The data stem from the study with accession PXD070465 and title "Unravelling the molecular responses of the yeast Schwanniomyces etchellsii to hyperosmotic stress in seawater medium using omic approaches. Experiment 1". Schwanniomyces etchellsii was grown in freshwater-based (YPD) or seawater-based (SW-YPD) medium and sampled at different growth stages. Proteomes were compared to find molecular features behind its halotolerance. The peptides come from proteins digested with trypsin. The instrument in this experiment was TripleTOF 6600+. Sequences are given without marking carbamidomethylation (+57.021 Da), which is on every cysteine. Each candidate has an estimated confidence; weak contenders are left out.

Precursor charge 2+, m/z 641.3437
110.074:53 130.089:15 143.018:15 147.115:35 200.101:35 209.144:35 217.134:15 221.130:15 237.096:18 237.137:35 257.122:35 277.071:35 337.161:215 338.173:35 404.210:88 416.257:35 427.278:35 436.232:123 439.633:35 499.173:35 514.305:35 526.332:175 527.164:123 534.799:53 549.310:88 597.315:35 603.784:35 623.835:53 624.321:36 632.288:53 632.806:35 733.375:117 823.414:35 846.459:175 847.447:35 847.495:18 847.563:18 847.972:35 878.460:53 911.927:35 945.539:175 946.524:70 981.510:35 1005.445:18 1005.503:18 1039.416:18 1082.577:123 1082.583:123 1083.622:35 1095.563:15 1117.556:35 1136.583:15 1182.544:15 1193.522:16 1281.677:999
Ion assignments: imm H (110.074) | y1+ (147.115) | b2+ (200.101) | b3+ (337.161) | y3+ (404.210) | b4+ (436.232) | b5+ (549.310) | y10-NH3++ (597.315) | y6+ (733.375) | y7+ (846.459) | b8+ (878.460) | y8+ (945.539) | y9+ (1082.583) | b10-H2O+ (1117.556) | prec+ (1281.677)
Ranked matches:
1. AQHVITLDQEK | 99%
Chemical formula: C55H92N16O19 | Calculated mass: 1280.6725 Da | Error: +0.3 ppm | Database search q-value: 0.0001 | Observed mass: 1280.673 Da